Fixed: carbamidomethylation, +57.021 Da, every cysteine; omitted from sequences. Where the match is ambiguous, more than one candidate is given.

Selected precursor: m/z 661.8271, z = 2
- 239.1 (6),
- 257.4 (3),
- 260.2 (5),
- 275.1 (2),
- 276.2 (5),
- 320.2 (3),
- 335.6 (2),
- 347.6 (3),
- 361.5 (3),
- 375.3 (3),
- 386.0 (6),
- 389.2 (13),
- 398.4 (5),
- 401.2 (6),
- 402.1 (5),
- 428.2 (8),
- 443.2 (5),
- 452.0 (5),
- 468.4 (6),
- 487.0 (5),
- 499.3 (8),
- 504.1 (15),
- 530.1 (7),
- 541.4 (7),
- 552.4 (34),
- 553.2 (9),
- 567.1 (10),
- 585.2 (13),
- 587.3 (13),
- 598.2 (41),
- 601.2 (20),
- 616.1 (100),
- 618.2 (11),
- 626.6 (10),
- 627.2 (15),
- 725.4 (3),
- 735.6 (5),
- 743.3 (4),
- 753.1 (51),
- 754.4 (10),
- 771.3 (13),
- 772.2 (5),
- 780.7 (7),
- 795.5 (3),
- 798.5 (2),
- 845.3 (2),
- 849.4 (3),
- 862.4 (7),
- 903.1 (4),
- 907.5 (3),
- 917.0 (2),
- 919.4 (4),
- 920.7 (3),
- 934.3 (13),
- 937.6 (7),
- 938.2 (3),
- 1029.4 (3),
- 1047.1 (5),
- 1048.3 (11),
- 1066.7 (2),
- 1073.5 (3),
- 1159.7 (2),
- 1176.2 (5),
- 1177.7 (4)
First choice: [Formyl]-VEEGQTVYIEK [90%]
PTMs: formylation on the N-terminus
Elemental formula: C58H91N13O22
Monoisotopic mass: 1321.6402 Da
Precursor mass error: -0.4 ppm
Explained intensity: 29%
Cleavages seen: 6 of 10
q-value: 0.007
Protein match: Large ribosomal subunit protein bL21 (rplU, P26908)
Organism: Bacillus subtilis
Neutral mass: 1321.640 Da
Residues whose order the peaks leave open: Q5-V7, E10-K11
Annotation: {"b2-H2O": 239.1, "y2": 276.2, "b3": 386.0, "y3": 389.2, "b4": 443.2, "y4": 552.4, "y10(2+)": 598.2, "a7": 743.3, "b7-NH3": 754.4, "b7": 771.3, "b7 13C": 772.2, "y7-H2O": 862.4, "y8-H2O": 919.4, "b8": 934.3, "y8": 937.6, "b9-H2O": 1029.4}

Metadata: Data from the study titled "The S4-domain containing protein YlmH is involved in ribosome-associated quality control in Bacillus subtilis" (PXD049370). Species sampled: Bacillus subtilis subsp. subtilis str. 168. Experimental condition: strain: 168; material: cells; medium: LB; extract: anti-FLAG affinity pull-down, in-gel tryptic digest. Proteolysis was carried out with trypsin. The measurements were made on Q Exactive Plus. Fragment m/z values are accurate only to about 0.5.